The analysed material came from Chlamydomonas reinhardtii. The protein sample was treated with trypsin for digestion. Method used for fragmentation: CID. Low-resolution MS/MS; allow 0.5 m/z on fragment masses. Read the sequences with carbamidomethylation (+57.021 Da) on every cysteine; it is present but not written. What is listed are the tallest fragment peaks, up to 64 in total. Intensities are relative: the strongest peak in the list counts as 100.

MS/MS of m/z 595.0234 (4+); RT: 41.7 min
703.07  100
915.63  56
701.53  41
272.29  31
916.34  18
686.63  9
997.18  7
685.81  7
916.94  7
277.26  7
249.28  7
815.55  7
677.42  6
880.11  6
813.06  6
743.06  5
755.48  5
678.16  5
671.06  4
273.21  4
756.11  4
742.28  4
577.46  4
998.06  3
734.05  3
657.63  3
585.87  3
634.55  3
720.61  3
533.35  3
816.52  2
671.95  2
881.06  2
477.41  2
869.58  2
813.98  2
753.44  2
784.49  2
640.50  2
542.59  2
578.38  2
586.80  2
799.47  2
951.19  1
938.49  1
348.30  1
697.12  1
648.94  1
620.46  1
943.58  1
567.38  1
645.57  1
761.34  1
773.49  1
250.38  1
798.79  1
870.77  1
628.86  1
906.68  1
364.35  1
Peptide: IYAEYLGGAVTCDAHHMTDPR (confidence 99%)
Modified residues: only the fixed ones; Molecular formula: C102H153N29O33S2; Monoisotopic mass: 2376.0627 Da; Precursor error: +0.8 ppm; Intensity explained: 42%; Bond coverage: 8 of 20; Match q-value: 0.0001; Protein: 3-oxoacyl-[acyl-carrier-protein] synthase (CHLRE_11g467723v5, A0A2K3D7U3); Taxon: Chlamydomonas reinhardtii
Annotated peaks: {"272.29": "y_2+", "671.06": "y_11++", "720.61": "y_12++", "756.11": "y_13++", "813.06": "y_15++", "277.26": "b_2+", "743.06": "b_14++", "880.11": "b_16++", "703.07": "b_19+++", "734.05": "b_14-H2O++", "249.28": "a_2+"}